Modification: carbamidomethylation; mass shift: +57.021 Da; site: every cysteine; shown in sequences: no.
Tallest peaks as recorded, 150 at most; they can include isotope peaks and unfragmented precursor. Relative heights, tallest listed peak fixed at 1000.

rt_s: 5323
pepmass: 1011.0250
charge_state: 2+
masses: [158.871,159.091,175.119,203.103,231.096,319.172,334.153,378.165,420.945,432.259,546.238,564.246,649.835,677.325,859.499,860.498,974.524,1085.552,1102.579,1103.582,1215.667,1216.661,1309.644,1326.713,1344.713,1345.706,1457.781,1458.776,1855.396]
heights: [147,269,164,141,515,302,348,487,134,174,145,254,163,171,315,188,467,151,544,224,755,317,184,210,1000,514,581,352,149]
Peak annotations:
m/z 159.091: imm. W
m/z 175.119: y1
m/z 203.103: a2
m/z 231.096: b2
m/z 319.172: y3
m/z 334.153: FW internal
m/z 378.165: b3
m/z 432.259: y4
m/z 546.238: b4-H2O
m/z 564.246: b4
m/z 677.325: b5
m/z 859.499: y8
m/z 860.498: y8 13C
m/z 974.524: y9
m/z 1085.552: y10-NH3
m/z 1102.579: y10
m/z 1103.582: y10 13C
m/z 1215.667: y11
m/z 1216.661: y11 13C
m/z 1326.713: y12-H2O
m/z 1344.713: y12
m/z 1345.706: y12 13C
m/z 1457.781: y13
m/z 1458.776: y13 13C
Ranking:
1) TEFWLELQDTVNILSGR | 99%
Mods: none | Precursor mass error: +4.4 ppm | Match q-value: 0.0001 | Neutral mass: 2020.035 Da | Stretches of unproven order: T1-E2, T10-I13, S15-G16

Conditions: This one is from Aspergillus brasiliensis CBS 101740. Sample details: strain: CBS 101740; material: conidia; treatment: untreated control; dose: 0 J/cm2. The digest was prepared with trypsin. Instrument = Q Exactive HF.